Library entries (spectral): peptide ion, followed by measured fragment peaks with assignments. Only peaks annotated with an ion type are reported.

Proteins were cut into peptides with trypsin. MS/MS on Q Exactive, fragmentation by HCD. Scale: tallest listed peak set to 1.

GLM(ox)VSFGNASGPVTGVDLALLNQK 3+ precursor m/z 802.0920
120.081 <0.311> = immonium F
129.102 <0.150> = y1-H2O
143.118 <0.135> = a2
147.112 <0.121> = y1
155.082 <0.128> = internal GP
169.133 <0.400> = internal PV-CO
171.112 <0.177> = b2
197.128 <0.136> = internal PV
219.115 <0.152> = internal M(ox)V-CO
243.108 <0.200> = internal NQ
247.111 <0.126> = internal M(ox)V
254.150 <0.138> = b3-CH4SO
258.144 <0.231> = y2-NH3
275.171 <0.176> = y2
300.157 <0.141> = internal DLA
318.147 <0.758> = b3
372.187 <0.226> = y3-NH3
373.170 <0.214> = internal TGVD
389.214 <1.000> = y3
417.215 <0.162> = b4
485.272 <0.110> = y4-NH3
502.298 <0.528> = y4
615.382 <0.543> = y5
686.420 <0.539> = y6
799.502 <0.239> = y7
914.531 <0.567> = y8
1013.597 <0.145> = y9
1070.621 <0.517> = y10
1171.664 <0.409> = y11
Confidence in the match: 99%

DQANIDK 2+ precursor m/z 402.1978
129.102 <0.471> = y1-H2O
130.086 <0.327> = y1-NH3
147.113 <0.564> = y1
226.082 <0.161> = b2-H2O
227.065 <0.261> = b2-NH3
244.093 <0.369> = b2
244.129 <0.131> = y2-H2O
262.139 <1.000> = y2
297.121 <0.179> = b3-H2O
375.223 <0.277> = y3
472.242 <0.155> = y4-NH3
489.263 <0.228> = y4
560.302 <0.581> = y5
671.339 <0.167> = y6-NH3
Confidence in the match: 99%